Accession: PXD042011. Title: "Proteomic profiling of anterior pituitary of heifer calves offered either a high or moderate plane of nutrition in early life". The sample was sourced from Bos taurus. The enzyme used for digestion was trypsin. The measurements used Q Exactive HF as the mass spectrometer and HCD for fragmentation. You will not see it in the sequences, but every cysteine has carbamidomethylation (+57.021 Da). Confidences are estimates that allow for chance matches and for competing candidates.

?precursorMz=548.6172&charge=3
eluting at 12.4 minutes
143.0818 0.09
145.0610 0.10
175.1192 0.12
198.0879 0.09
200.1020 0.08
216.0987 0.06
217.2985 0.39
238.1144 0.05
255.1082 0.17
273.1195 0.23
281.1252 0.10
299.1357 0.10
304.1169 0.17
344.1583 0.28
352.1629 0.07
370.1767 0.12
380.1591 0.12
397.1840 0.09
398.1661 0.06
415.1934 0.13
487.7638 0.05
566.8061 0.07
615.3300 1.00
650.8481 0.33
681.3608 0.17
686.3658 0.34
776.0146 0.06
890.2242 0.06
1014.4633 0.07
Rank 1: GSQAAPSAHRPGPAPSR (high)
Mass error: +0.6 ppm
Bonds covered: 7 of 16
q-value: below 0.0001
Taxon: Bos taurus
Order not fixed by the main ion series: G1-S2, S7-A8, H9-S16
Ions assigned: 615.3300: y12++ | 686.3658: y14++ | 650.8481: y13++ | 344.1583: b4 | 273.1195: b3 | 255.1082: b3-H2O | 415.1934: b5 | 175.1192: y1 | 145.0610: b2 | 143.0818: internal AA | 198.0879: internal SQ-H2O | 397.1840: b5-H2O | 200.1020: internal QA | 566.8061: y11++ | 398.1661: b5-NH3 | 216.0987: internal SQ | 487.7638: y9++